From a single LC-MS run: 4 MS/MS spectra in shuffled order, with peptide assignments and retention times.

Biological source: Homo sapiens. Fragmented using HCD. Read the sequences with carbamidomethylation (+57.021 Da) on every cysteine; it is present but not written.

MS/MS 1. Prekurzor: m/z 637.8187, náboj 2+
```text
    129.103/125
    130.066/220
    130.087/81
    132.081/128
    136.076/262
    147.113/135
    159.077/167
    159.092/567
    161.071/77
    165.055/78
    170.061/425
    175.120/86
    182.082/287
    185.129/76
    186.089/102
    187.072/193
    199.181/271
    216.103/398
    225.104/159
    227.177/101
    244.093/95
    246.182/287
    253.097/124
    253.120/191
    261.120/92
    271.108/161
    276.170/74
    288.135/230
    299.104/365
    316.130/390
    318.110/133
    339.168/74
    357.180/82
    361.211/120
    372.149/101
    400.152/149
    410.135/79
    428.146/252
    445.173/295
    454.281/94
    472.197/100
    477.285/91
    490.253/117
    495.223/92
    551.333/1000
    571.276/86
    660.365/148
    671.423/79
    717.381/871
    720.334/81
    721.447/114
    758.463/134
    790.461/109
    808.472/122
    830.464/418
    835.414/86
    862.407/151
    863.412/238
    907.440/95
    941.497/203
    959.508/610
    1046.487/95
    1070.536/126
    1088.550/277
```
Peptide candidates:
* WEEIGGLEDVK	99%
Assignments:
```text
    129.103/125 y(1)-18
    130.066/220 unassigned
    130.087/81 y(1)-17
    132.081/128 unassigned
    136.076/262 unassigned
    147.113/135 y(1)
    159.077/167 unassigned
    159.092/567 immonium W
    161.071/77 unassigned
    165.055/78 unassigned
    170.061/425 unassigned
    175.120/86 unassigned
    182.082/287 unassigned
    185.129/76 unassigned
    186.089/102 unassigned
    187.072/193 unassigned
    199.181/271 unassigned
    216.103/398 unassigned
    225.104/159 unassigned
    227.177/101 unassigned
    244.093/95 unassigned
    246.182/287 y(2)
    253.097/124 unassigned
    253.120/191 unassigned
    261.120/92 unassigned
    271.108/161 unassigned
    276.170/74 unassigned
    288.135/230 a(2)
    299.104/365 unassigned
    316.130/390 b(2)
    318.110/133 unassigned
    339.168/74 unassigned
    357.180/82 internal-EIGG
    361.211/120 y(3)
    372.149/101 unassigned
    400.152/149 unassigned
    410.135/79 unassigned
    428.146/252 unassigned
    445.173/295 b(3)
    454.281/94 unassigned
    472.197/100 unassigned
    477.285/91 unassigned
    490.253/117 y(4)
    495.223/92 unassigned
    551.333/1000 unassigned
    571.276/86 unassigned
    660.365/148 y(6)
    671.423/79 unassigned
    717.381/871 y(7)
    720.334/81 unassigned
    721.447/114 unassigned
    758.463/134 unassigned
    790.461/109 unassigned
    808.472/122 unassigned
    830.464/418 y(8)
    835.414/86 unassigned
    862.407/151 unassigned
    863.412/238 unassigned
    907.440/95 unassigned
    941.497/203 y(9)-18
    959.508/610 y(9)
    1046.487/95 unassigned
    1070.536/126 y(10)-18
    1088.550/277 y(10)
```
Eluted at 50.4 min

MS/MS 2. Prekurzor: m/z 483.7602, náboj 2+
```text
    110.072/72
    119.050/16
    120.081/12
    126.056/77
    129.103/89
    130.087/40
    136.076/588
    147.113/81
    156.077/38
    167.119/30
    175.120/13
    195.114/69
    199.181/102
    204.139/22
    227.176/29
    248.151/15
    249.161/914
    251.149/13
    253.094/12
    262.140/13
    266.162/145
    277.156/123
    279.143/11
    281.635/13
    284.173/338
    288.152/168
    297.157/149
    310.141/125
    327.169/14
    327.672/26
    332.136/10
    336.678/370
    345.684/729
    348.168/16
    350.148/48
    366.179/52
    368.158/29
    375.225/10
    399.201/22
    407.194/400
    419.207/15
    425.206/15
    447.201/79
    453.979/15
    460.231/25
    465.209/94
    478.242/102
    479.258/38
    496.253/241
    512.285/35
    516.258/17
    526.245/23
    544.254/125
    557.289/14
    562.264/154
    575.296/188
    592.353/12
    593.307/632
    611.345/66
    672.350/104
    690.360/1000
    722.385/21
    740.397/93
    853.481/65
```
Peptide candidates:
* YIPPPDHK	99%
Assignments:
```text
    110.072/72 immonium H
    119.050/16 unassigned
    120.081/12 unassigned
    126.056/77 unassigned
    129.103/89 y(1)-18
    130.087/40 y(1)-17
    136.076/588 immonium Y
    147.113/81 y(1)
    156.077/38 unassigned
    167.119/30 internal-PP-28
    175.120/13 unassigned
    195.114/69 internal-PP
    199.181/102 unassigned
    204.139/22 unassigned
    227.176/29 unassigned
    248.151/15 unassigned
    249.161/914 a(2)
    251.149/13 unassigned
    253.094/12 internal-DH
    262.140/13 unassigned
    266.162/145 y(2)-18
    277.156/123 b(2)
    279.143/11 unassigned
    281.635/13 unassigned
    284.173/338 y(2)
    288.152/168 y(5)-18^2+
    297.157/149 y(5)^2+
    310.141/125 internal-PPD
    327.169/14 unassigned
    327.672/26 unassigned
    332.136/10 unassigned
    336.678/370 y(6)-18^2+
    345.684/729 y(6)^2+
    348.168/16 unassigned
    350.148/48 internal-PDH
    366.179/52 unassigned
    368.158/29 unassigned
    375.225/10 unassigned
    399.201/22 y(3)
    407.194/400 internal-PPPD
    419.207/15 unassigned
    425.206/15 unassigned
    447.201/79 internal-PPDH
    453.979/15 unassigned
    460.231/25 unassigned
    465.209/94 unassigned
    478.242/102 y(4)-18
    479.258/38 unassigned
    496.253/241 y(4)
    512.285/35 unassigned
    516.258/17 unassigned
    526.245/23 unassigned
    544.254/125 internal-PPPDH
    557.289/14 unassigned
    562.264/154 unassigned
    575.296/188 y(5)-18
    592.353/12 unassigned
    593.307/632 y(5)
    611.345/66 unassigned
    672.350/104 y(6)-18
    690.360/1000 y(6)
    722.385/21 unassigned
    740.397/93 unassigned
    853.481/65 unassigned
```
Eluted at 39.5 min

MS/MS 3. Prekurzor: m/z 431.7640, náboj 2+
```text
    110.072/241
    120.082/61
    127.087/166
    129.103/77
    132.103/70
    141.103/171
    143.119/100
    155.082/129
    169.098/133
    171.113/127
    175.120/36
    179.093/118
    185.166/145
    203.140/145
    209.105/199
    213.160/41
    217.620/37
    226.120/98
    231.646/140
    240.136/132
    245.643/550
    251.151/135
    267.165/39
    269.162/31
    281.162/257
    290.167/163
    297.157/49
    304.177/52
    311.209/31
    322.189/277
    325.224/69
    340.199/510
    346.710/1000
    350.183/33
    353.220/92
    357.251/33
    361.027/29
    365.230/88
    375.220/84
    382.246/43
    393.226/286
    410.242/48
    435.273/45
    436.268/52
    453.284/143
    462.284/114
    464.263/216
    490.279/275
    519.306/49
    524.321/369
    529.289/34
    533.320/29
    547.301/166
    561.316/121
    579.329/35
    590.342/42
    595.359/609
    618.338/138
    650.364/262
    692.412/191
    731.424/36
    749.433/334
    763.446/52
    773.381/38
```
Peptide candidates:
* LGPAALHAL	99%
Assignments:
```text
    110.072/241 immonium H
    120.082/61 unassigned
    127.087/166 internal-GP-28
    129.103/77 unassigned
    132.103/70 y(1)
    141.103/171 internal-PA-28
    143.119/100 a(2)
    155.082/129 internal-GP
    169.098/133 internal-PA
    171.113/127 b(2)
    175.120/36 unassigned
    179.093/118 unassigned
    185.166/145 unassigned
    203.140/145 y(2)
    209.105/199 internal-HA
    213.160/41 unassigned
    217.620/37 unassigned
    226.120/98 internal-GPA
    231.646/140 unassigned
    240.136/132 internal-PAA
    245.643/550 unassigned
    251.151/135 internal-LH
    267.165/39 unassigned
    269.162/31 unassigned
    281.162/257 unassigned
    290.167/163 unassigned
    297.157/49 internal-GPAA
    304.177/52 unassigned
    311.209/31 unassigned
    322.189/277 y(3)-18
    325.224/69 unassigned
    340.199/510 y(3)
    346.710/1000 y(7)^2+
    350.183/33 unassigned
    353.220/92 internal-PAAL
    357.251/33 unassigned
    361.027/29 unassigned
    365.230/88 unassigned
    375.220/84 y(8)^2+
    382.246/43 a(5)
    393.226/286 internal-AALH
    410.242/48 b(5)
    435.273/45 y(4)-18
    436.268/52 unassigned
    453.284/143 y(4)
    462.284/114 unassigned
    464.263/216 unassigned
    490.279/275 internal-PAALH
    519.306/49 unassigned
    524.321/369 y(5)
    529.289/34 unassigned
    533.320/29 unassigned
    547.301/166 unassigned
    561.316/121 internal-PAALHA
    579.329/35 unassigned
    590.342/42 unassigned
    595.359/609 y(6)
    618.338/138 unassigned
    650.364/262 unassigned
    692.412/191 y(7)
    731.424/36 b(8)
    749.433/334 y(8)
    763.446/52 unassigned
    773.381/38 unassigned
```
Eluted at 49.9 min

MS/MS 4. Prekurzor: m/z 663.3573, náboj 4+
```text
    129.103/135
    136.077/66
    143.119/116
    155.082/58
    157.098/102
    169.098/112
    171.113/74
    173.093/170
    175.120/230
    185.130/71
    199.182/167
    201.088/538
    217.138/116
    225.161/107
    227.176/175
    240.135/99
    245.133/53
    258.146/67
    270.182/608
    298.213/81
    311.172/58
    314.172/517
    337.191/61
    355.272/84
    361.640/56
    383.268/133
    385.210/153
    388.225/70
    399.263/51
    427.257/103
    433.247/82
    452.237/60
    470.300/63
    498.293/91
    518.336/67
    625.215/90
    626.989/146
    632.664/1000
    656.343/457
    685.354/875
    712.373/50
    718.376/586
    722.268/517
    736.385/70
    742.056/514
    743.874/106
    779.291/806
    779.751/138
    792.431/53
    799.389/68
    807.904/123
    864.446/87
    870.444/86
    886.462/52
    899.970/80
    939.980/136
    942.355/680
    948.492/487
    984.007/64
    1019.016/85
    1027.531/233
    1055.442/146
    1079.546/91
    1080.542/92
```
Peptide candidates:
* AELLAVSAPALQGSRPGETEENVRR	99%
Assignments:
```text
    129.103/135 unassigned
    136.077/66 unassigned
    143.119/116 internal-AV-28
    155.082/58 internal-PG
    157.098/102 unassigned
    169.098/112 internal-AP
    171.113/74 internal-AV
    173.093/170 a(2)
    175.120/230 y(1)
    185.130/71 internal-LA
    199.182/167 internal-LL-28
    201.088/538 b(2)
    217.138/116 unassigned
    225.161/107 unassigned
    227.176/175 internal-LL
    240.135/99 internal-APA
    245.133/53 unassigned
    258.146/67 internal-AVS
    270.182/608 unassigned
    298.213/81 internal-LLA
    311.172/58 unassigned
    314.172/517 b(3)
    337.191/61 y(5)^2+
    355.272/84 unassigned
    361.640/56 unassigned
    383.268/133 unassigned
    385.210/153 unassigned
    388.225/70 unassigned
    399.263/51 a(4)
    427.257/103 b(4)
    433.247/82 unassigned
    452.237/60 y(7)^2+
    470.300/63 a(5)
    498.293/91 b(5)
    518.336/67 unassigned
    625.215/90 unassigned
    626.989/146 unassigned
    632.664/1000 y(17)^3+
    656.343/457 y(18)^3+
    685.354/875 y(19)^3+
    712.373/50 unassigned
    718.376/586 y(20)^3+
    722.268/517 unassigned
    736.385/70 unassigned
    742.056/514 y(21)^3+
    743.874/106 y(13)^2+
    779.291/806 unassigned
    779.751/138 y(22)^3+
    792.431/53 unassigned
    799.389/68 y(14)-17^2+
    807.904/123 y(14)^2+
    864.446/87 y(15)^2+
    870.444/86 unassigned
    886.462/52 unassigned
    899.970/80 y(16)^2+
    939.980/136 y(17)-17^2+
    942.355/680 unassigned
    948.492/487 y(17)^2+
    984.007/64 y(18)^2+
    1019.016/85 y(19)-17^2+
    1027.531/233 y(19)^2+
    1055.442/146 unassigned
    1079.546/91 unassigned
    1080.542/92 unassigned
```
Eluted at 47.2 min